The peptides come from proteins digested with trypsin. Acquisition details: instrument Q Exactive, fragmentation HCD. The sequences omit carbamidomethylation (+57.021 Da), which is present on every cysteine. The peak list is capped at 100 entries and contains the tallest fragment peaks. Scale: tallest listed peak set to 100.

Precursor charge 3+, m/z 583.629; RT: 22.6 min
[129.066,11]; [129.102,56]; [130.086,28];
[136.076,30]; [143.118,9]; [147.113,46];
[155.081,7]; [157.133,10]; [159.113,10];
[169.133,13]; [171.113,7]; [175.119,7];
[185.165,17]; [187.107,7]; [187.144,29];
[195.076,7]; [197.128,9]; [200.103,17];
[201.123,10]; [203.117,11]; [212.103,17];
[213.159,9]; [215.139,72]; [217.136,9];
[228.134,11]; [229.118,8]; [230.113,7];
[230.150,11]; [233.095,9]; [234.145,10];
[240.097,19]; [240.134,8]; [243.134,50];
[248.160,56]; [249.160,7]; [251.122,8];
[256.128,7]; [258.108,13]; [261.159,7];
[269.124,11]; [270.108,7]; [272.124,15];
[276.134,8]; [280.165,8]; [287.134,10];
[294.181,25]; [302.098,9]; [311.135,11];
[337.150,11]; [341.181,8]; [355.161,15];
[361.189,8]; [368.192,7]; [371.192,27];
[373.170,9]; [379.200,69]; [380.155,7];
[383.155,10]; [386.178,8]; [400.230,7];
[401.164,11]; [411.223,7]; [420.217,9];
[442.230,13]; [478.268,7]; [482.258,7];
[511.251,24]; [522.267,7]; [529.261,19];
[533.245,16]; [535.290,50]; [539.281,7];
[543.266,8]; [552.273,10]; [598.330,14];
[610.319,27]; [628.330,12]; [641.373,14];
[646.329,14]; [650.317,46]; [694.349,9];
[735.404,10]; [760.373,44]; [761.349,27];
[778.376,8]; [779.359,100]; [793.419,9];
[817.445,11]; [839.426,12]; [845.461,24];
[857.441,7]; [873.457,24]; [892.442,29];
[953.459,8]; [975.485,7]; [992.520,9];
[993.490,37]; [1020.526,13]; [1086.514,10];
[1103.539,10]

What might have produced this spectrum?
LEQASVQTIEN(+0.98)GVMTK (99%)

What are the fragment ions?
y(1)-H2O (129.102), y(1)-NH3 (130.086), y(1) (147.113), internal SV-CO (159.113), internal SV (187.107), internal QA (200.103), internal QT-H2O (212.103), a(2) (215.139), internal VQ (228.134), internal QT (230.113), y(2)-H2O (230.150), internal MT (233.095), internal EQ-H2O (240.097), b(2) (243.134), y(2) (248.160), internal EQ (258.108), internal QAS-H2O (269.124), internal N(+0.98)GV (272.124), internal QAS (287.134), internal EN(+0.98)G (302.098), y(3)-H2O (361.189), b(3) (371.192), y(3) (379.200), internal EN(+0.98)GV (401.164), b(4) (442.230), y(4) (478.268), b(5)-H2O (511.251), b(5) (529.261), y(5) (535.290), y(10)-H2O++ (552.273), b(6)-H2O (610.319), b(6) (628.330), y(6) (650.317), y(7)-H2O (761.349), y(7) (779.359), b(8)-H2O (839.426), b(8) (857.441), y(8) (892.442), y(9)-H2O (975.485), y(9) (993.490), y(10)-H2O (1103.539)

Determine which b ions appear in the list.
b2, b3, b4, b5, b6 and b8.

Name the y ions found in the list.
y1, y2, y3, y4, y5, y6, y7, y8 and y9.

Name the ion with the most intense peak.
m/z 779.359, ion y(7), the last 7 residues (ENGVMTK), charge 1+.

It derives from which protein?
Isocitrate dehydrogenase [NADP] (Cthe_0285, A3DC45, Acetivibrio thermocellus), residues 356 to 371.